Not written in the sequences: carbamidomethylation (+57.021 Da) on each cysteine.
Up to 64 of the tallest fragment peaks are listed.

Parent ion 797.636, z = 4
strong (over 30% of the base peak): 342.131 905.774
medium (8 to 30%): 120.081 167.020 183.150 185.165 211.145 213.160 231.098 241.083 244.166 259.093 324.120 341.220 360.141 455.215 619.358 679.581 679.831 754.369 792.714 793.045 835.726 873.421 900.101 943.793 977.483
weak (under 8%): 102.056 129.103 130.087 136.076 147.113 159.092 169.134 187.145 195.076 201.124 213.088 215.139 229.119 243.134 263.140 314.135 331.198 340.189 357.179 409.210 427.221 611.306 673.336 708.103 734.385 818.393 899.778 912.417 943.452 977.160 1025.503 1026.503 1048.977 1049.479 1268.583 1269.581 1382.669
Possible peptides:
1. EETLPLEDGWWGPGTRSAAREDDSIRPF (high, 90%)
Formula: C140H207N39O47; Calculated monoisotopic mass: 3186.5007 Da; Matched intensity: 57%; Protein's organism: Homo sapiens; Residues whose order the peaks leave open: G9-W10, G12-D22, S24-R26, P27-F28
Peak identities: {"263.140": "y2+", "619.358": "y5+", "734.385": "y6+", "611.306": "y17+++", "673.336": "y18+++", "754.369": "y20+++", "792.714": "y21+++", "835.726": "y22+++", "873.421": "y23+++", "905.774": "y24+++", "259.093": "b2+", "360.141": "b3+", "241.083": "b2-H2O+", "342.131": "b3-H2O+", "455.215": "b4-H2O+", "102.056": "a1+", "231.098": "a2+", "183.150": "int(LP-CO)", "187.145": "int(TL-CO)", "201.124": "int(SI)", "211.145": "int(LP)", "215.139": "int(TL)", "243.134": "int(LE)", "340.189": "int(PLE)", "120.081": "Imm-F", "159.092": "Imm-W", "793.045": "y21+++ isotope"}

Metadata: The sample was sourced from Homo sapiens. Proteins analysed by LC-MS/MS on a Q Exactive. Conditions of this sample: method: Q Exactive, LC-MS/MS. Fragmentation technique: HCD.